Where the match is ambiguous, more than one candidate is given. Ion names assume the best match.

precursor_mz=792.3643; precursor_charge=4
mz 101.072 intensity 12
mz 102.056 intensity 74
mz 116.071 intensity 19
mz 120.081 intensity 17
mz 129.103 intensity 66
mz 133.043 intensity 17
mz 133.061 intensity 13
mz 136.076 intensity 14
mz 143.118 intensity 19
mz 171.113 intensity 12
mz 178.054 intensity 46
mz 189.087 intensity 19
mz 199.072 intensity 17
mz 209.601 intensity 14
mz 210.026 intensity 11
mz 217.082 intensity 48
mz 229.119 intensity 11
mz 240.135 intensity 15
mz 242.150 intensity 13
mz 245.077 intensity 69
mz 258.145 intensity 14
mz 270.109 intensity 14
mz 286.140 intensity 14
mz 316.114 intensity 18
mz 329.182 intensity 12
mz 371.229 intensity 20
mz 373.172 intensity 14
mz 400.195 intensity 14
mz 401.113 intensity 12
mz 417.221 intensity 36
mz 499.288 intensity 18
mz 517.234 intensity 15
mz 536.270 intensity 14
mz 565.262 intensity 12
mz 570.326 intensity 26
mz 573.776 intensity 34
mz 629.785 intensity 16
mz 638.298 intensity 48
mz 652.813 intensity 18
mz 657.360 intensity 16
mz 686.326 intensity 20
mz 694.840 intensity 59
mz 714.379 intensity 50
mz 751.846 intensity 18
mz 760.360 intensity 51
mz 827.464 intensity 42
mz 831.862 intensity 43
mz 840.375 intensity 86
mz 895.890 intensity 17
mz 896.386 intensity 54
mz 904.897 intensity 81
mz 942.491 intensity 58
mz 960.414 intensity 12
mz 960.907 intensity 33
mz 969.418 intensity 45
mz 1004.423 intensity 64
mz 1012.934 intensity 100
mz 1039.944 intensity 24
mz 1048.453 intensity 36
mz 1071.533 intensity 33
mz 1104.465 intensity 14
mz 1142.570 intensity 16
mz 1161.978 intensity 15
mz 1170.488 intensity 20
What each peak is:
y17++: 1012.934
y14++: 840.375
y15++: 904.897
immonium E: 102.056
internal DE: 245.077
y17-NH3++: 1004.423
y12++: 694.840
b9: 942.491
y15-NH3++: 896.386
y13++: 760.360
b7: 714.379
internal SE: 217.082
y11++: 638.298
y16++: 969.418
y14-NH3++: 831.862
b8: 827.464
y18++: 1048.453
y4: 417.221
y10++: 573.776
b10: 1071.533
y16-NH3++: 960.907
b5: 570.326
y18-NH3++: 1039.944
y20++: 1170.488
y12-NH3++: 686.326
b3: 371.229
internal GI-CO: 143.118
internal SE-CO: 189.087
y13-NH3++: 751.846
b4: 499.288
internal DEA: 316.114
internal SE-H2O: 199.072
y15-H2O++: 895.890
immonium C(cam): 133.043
b11: 1142.570
b6: 657.360
y11-NH3++: 629.785
b2-H2O: 240.135
y20-NH3++: 1161.978
y9++: 517.234
b2: 258.145
internal SGID: 373.172
b10++: 536.270
y4-NH3: 400.195
y19-NH3++: 1104.465
internal GID: 286.140
internal LQ: 242.150
y1: 133.061
y16-H2O++: 960.414
immonium Q: 101.072
y10-NH3++: 565.262
b6++: 329.182
internal GI: 171.113
internal ID: 229.119
Plausible peptides: {"KELQASGIDEASEEC[+57.0215]MLELC[+57.0215]RQGDRGAN": "99%"}
PTMs: carbamidomethylation on C15 and carbamidomethylation on C20
Theoretical neutral mass: 3165.4125 Da
Mass error: +4.9 ppm
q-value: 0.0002
Observed mass: 3165.428 Da

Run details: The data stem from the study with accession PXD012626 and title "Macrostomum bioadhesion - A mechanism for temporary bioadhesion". Derived from Macrostomum lignano. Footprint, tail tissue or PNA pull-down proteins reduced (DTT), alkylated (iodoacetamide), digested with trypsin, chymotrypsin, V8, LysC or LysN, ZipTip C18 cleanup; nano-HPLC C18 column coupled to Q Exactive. Recorded for this sample: strain: DV1; material: tail tissue; extract: deglycosylated. Digested with Lys-N. Instrument: Q Exactive (fragmentation by HCD).